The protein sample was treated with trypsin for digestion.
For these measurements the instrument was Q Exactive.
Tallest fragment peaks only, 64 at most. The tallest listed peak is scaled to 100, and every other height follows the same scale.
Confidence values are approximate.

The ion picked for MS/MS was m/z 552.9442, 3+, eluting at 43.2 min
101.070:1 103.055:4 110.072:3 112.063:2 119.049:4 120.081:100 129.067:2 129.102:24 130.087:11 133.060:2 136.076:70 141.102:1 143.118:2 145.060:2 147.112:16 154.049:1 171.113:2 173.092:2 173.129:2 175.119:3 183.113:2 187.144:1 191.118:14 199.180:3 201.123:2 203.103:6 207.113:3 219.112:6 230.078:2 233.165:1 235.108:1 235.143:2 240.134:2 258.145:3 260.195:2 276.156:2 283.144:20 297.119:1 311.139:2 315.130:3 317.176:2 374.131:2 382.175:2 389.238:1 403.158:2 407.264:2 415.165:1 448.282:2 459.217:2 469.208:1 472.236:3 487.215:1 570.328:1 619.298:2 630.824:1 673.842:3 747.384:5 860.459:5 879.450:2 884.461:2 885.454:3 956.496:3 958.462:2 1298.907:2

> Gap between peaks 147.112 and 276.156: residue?
The peaks are 129.044 apart, matching glutamate (E) with residue mass 129.043.

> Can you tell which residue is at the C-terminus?
K = lysine.

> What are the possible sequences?
YFSGGDGIIKDDIEK, confident, 99%

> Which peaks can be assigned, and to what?
120.081 [imm. F] | 136.076 [imm. Y] | 129.102 [y1-H2O] | 283.144 [a2] | 147.112 [y1] | 130.087 [y1-NH3] | 860.459 [y7] | 747.384 [y6] | 207.113 [internal FS-CO] | 258.145 [y2-H2O] | 472.236 [internal IKDD] | 673.842 [y13++] | 145.060 [internal SG] | 619.298 [y5] | 311.139 [b2] | 171.113 [internal GI] | 143.118 [internal GI-CO] | 276.156 [y2] | 230.078 [internal GGD] | 235.108 [internal FS] | 389.238 [y3]

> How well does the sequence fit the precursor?
The error is +3.9 ppm relative to the theoretical m/z of 552.9420.

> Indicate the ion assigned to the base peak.
What appears at m/z 120.081 is imm. F, namely the immonium ion of phenylalanine.

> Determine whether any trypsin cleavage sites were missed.
1, on the C-terminal side of K10.